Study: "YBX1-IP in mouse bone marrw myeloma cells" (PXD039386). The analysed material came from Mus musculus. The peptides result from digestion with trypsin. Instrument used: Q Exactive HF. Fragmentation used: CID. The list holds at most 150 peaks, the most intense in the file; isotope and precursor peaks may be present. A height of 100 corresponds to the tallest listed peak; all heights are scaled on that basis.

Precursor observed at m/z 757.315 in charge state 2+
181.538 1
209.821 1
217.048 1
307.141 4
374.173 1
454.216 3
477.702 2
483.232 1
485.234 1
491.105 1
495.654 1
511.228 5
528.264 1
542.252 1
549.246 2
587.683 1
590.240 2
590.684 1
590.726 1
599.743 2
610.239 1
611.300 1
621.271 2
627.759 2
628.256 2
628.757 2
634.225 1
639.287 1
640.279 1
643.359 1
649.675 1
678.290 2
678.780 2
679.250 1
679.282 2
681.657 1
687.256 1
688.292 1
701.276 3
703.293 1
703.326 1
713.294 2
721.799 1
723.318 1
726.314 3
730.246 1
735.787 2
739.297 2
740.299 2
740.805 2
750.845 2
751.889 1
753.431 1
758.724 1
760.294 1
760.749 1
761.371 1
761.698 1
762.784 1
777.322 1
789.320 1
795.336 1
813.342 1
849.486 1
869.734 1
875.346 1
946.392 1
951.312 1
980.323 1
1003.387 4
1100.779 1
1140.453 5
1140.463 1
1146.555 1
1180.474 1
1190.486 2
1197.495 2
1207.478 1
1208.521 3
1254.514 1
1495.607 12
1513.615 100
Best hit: ASTGGHQSSC(+57.02)SFC(+57.02)K (confidence 0.99)
PTMs: carbamidomethylation on C10 and carbamidomethylation on C13
Calculated monoisotopic mass: 1512.6086 Da
Explained intensity: 69%
Backbone bonds with an ion: 11 of 13
Protein: RNA binding motif protein 6 (Rbm6, S4R1W5)
Precursor neutral mass: 1512.615 Da
Order not fixed by the main ion series: C10-S11, C13-K14
Identified fragments:
ion	m/z
y2	307.141
b5	374.173
y3	454.216
a6	483.232
b6	511.228
y10-H2O(2+)	590.240
y10-NH3(2+)	590.726
b7-H2O	621.271
y11(2+)	627.759
y11(2+) iso1	628.256
y11(2+) iso2	628.757
b7	639.287
y12(2+)	678.290
y5	701.276
y13-NH3(2+)	713.294
y13(2+)	721.799
b8	726.314
b9-H2O	795.336
b9	813.342
y7	875.346
y8	1003.387
y9	1140.453
y10-NH3	1180.474
y10	1197.495
b12	1207.478
y11	1254.514
p	1513.615